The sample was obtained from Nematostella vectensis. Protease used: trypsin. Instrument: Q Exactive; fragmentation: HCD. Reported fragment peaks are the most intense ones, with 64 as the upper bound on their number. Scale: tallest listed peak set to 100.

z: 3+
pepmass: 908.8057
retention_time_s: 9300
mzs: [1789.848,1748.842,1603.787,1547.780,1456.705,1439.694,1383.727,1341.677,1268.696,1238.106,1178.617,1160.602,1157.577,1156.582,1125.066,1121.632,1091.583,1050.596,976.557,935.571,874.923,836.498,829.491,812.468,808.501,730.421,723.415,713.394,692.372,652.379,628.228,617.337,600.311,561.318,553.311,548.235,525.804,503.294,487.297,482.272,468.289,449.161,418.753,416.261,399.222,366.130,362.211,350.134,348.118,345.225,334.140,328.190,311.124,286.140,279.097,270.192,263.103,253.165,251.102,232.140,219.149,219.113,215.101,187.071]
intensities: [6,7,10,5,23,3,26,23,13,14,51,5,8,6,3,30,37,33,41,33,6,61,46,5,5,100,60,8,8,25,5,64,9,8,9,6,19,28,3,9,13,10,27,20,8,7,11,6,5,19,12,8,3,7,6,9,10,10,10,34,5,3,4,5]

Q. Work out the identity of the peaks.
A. 232.140 = y2; 345.225 = y3; 416.261 = y4; 503.294 = y5; 617.337 = y6; 730.421 = y7; 829.491 = y8; 976.557 = y9; 1091.583 = y10; 1178.617 = y11; 1341.677 = y12; 1456.705 = y13; 1603.787 = y14; 1789.848 = y16; 270.192 = b2; 482.272 = b4; 553.311 = b5; 652.379 = b6; 723.415 = b7; 362.211 = b7^2+; 836.498 = b8; 418.753 = b8^2+; 935.571 = b9; 468.289 = b9^2+; 1050.596 = b10; 525.804 = b10^2+; 1121.632 = b11; 561.318 = b11^2+; 1268.696 = b12; 1383.727 = b13; 692.372 = b13^2+; 1748.842 = b16; 874.923 = b16^2+; 600.311 = y6-17; 713.394 = y7-17; 812.468 = y8-17; 1160.602 = y11-18; 1439.694 = y13-17; 253.165 = b2-17; 808.501 = a8; 187.071 = DA internal; 215.101 = VD internal; 219.113 = AF internal; 251.102 = YS internal; 263.103 = FD internal; 279.097 = DY internal; 286.140 = DAV internal; 334.140 = DAF internal; 348.118 = DYS-18 internal; 350.134 = SDF internal; 366.130 = DYS internal; 399.222 = ALVD internal

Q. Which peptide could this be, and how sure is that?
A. IRPDAVALVDAFDYSDFVLNSALGR
ID confidence: 99%

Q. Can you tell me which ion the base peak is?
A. That peak, m/z 730.421, is y7: the last 7 residues (LNSALGR), charge 1+.

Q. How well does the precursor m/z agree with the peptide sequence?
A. By calculation the m/z is 908.8046, which means an error of +1.2 ppm.

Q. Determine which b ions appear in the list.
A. b2, b4, b5, b6, b7, b8, b9, b10, b11, b12, b13 and b16.

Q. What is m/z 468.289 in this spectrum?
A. The peak at m/z 468.289 is b9^2+: the first 9 residues (IRPDAVALV), charge 2+.